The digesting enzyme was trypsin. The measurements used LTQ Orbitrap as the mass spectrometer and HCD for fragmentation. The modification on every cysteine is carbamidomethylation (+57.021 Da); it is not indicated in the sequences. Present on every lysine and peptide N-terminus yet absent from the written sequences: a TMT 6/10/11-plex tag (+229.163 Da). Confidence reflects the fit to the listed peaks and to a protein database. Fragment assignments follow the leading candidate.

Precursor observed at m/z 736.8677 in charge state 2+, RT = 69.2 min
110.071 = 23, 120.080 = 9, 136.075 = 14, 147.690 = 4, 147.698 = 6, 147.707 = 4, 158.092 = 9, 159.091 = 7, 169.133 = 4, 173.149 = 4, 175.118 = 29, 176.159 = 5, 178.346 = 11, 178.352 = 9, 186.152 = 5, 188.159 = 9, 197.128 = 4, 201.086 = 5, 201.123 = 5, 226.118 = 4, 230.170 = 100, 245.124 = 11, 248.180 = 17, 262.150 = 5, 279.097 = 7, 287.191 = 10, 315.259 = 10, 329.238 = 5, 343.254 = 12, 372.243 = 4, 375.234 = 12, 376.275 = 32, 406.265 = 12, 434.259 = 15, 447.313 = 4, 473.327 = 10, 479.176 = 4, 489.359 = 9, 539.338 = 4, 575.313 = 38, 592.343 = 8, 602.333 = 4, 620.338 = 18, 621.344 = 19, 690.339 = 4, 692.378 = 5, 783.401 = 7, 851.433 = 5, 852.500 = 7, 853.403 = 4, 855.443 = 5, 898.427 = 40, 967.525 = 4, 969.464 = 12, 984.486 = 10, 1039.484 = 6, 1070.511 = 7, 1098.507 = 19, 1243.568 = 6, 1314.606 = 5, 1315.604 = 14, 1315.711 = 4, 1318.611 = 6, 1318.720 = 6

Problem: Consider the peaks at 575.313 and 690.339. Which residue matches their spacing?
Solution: The separation is 115.026, consistent with aspartate (D) at residue mass 115.027.

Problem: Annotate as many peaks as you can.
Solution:
120.080: imm F
136.075: imm Y
158.092: y1-NH3
159.091: imm W
175.118: y1
201.086: internal AE
201.123: internal IS
230.170: tag ion
245.124: y2-NH3
262.150: y2
279.097: internal YD
287.191: b1
375.234: y3
406.265: a2
434.259: b2
479.176: internal YDAE
575.313: y5
592.343: a3
602.333: b3-H2O
620.338: b3
690.339: y6
783.401: b4
853.403: y7
898.427: b5
969.464: b6
1039.484: y8
1070.511: a7
1098.507: b7

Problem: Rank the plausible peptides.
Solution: GFWYDAEISR - confident